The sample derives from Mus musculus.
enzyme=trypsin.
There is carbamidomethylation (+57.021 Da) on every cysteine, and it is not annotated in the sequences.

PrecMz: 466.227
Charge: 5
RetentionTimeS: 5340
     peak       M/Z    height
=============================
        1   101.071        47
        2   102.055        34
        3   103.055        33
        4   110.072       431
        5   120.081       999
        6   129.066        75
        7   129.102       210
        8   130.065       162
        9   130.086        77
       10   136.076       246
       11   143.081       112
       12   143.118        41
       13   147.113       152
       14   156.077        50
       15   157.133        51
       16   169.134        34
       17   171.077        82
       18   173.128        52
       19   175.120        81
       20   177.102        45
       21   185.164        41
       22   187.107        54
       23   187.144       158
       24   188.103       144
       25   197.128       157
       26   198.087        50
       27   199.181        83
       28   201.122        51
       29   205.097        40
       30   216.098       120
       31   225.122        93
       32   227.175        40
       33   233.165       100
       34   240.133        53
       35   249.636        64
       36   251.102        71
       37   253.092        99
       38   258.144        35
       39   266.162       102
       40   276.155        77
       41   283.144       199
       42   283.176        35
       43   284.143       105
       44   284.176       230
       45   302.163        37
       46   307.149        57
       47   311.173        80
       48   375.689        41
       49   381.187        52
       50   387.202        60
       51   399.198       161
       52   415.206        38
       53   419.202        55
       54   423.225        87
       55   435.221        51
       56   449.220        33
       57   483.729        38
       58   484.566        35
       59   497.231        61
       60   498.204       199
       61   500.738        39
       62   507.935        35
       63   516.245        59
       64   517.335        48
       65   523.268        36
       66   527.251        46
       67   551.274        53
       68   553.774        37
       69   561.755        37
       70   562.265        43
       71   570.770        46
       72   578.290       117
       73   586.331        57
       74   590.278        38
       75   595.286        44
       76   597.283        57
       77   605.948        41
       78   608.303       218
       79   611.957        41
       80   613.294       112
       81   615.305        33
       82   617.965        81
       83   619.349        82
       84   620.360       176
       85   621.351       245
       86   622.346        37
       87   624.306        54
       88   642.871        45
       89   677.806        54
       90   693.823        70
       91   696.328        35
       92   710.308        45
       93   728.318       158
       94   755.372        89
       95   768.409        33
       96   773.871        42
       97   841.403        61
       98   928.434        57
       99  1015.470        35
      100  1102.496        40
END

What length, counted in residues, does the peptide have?
Residues: 21.

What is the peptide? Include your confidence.
NTLFGTFHVAHSSSLDDVDHK
Confidence: very strong

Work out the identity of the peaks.
imm(H) = 110.072 | imm(F) = 120.081 | y1-H2O+ = 129.102 | y1-NH3+ = 130.086 | y1+ = 147.113 | a2+ = 188.103 | b2-H2O+ = 198.087 | b2+ = 216.098 | y4++ = 249.636 | y2-H2O+ = 266.162 | y2+ = 284.176 | y5++ = 307.149 | b3-H2O+ = 311.173 | y3-H2O+ = 381.187 | y3+ = 399.198 | y14+++ = 516.245 | y5-H2O+ = 595.286 | y5+ = 613.294 | y17+++ = 617.965 | y13-H2O++ = 696.328 | y6-H2O+ = 710.308 | y6+ = 728.318 | y14++ = 773.871 | y7+ = 841.403 | y8+ = 928.434 | y9+ = 1015.470 | y10+ = 1102.496